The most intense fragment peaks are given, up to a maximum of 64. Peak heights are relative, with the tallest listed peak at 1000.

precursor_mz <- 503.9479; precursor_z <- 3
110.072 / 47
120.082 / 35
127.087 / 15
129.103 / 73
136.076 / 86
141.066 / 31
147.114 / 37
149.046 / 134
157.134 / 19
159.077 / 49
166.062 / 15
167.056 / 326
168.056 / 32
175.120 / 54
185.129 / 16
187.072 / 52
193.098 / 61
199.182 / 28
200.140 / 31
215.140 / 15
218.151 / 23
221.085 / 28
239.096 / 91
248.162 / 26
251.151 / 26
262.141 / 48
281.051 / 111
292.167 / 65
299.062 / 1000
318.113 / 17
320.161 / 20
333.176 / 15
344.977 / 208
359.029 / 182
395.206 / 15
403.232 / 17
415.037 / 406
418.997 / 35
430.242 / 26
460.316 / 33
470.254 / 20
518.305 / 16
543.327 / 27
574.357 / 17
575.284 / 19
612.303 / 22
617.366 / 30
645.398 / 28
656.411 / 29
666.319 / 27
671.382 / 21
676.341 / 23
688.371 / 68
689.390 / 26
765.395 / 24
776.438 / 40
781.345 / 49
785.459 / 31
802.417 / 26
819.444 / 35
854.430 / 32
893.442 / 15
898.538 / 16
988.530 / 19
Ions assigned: y1 = 175.120; y4 = 430.242; y5 = 543.327; y6 = 656.411; y7 = 785.459; y8 = 898.538; y9++ = 518.305; b2 = 251.151; b5 = 612.303; b7 = 854.430; H immonium = 110.072
Putative peptide: LHSHHLELLSPAR (0.90)
Formula: C67H108N22O18
Error: +0.4 ppm
Measured neutral mass: 1508.822 Da

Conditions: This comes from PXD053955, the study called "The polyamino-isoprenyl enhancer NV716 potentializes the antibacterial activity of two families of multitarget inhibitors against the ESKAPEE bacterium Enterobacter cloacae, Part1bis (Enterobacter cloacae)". The sample was prepared from Enterobacter cloacae. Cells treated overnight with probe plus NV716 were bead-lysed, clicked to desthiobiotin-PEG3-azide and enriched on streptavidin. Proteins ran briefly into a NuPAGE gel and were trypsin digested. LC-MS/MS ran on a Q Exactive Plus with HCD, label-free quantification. Experimental condition: strain: ATCC 23355; material: cell lysate; extract: streptavidin enrichment of click-labelled proteins. Protease used: trypsin. Run on Q Exactive Plus. Where isotope peaks gave a fragment's charge, it was converted to its singly charged m/z.